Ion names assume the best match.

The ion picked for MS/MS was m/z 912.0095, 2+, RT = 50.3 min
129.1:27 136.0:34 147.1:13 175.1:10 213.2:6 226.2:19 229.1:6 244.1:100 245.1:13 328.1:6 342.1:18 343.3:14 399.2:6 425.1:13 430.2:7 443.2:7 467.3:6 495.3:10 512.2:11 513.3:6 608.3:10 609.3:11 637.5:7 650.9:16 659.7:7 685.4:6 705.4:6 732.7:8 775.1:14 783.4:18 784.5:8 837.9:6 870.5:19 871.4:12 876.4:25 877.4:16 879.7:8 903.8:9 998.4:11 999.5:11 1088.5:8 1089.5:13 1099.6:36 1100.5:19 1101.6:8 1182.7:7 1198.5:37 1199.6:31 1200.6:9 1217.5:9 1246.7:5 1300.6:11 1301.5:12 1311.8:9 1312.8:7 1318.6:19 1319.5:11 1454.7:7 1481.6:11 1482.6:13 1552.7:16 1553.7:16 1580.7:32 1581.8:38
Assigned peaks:
y11	1198.5
y10	1099.6
y11 isotope	1199.6
y8	870.5
y10 isotope	1100.5
y3-NH3	342.1
y7	783.4
y8 isotope	871.4
y9	998.4
b5	512.2
b5-NH3	495.3
b6-NH3	608.3
y1	175.1
y12	1311.8
precursor-NH3++	903.8
y7 isotope	784.5
y4	430.2
y12 isotope	1312.8
Sequence: IAVNNIVTQSPQQAAIR
P(correct): 99%
Elemental formula: C78H135N25O25
Precursor error: -0.9 ppm
Share of listed intensity explained: 30%
Bond coverage: 8 of 16
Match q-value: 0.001
Order not fixed by the main ion series: I1-N5, P11-Q13, A14-I16

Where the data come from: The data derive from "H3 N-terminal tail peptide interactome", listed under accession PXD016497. The sample under study is from Xenopus laevis. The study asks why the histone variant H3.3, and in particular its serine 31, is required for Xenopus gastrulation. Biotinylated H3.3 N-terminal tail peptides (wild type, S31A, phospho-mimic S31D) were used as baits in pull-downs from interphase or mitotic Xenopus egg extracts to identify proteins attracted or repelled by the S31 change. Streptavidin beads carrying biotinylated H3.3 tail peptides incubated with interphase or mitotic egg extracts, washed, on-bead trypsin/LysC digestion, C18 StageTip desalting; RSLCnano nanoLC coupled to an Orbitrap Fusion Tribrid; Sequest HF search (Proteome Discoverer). The protease used was trypsin. MS2 fragmentation method: HCD. The fragment scans are low resolution (about ±0.5 m/z).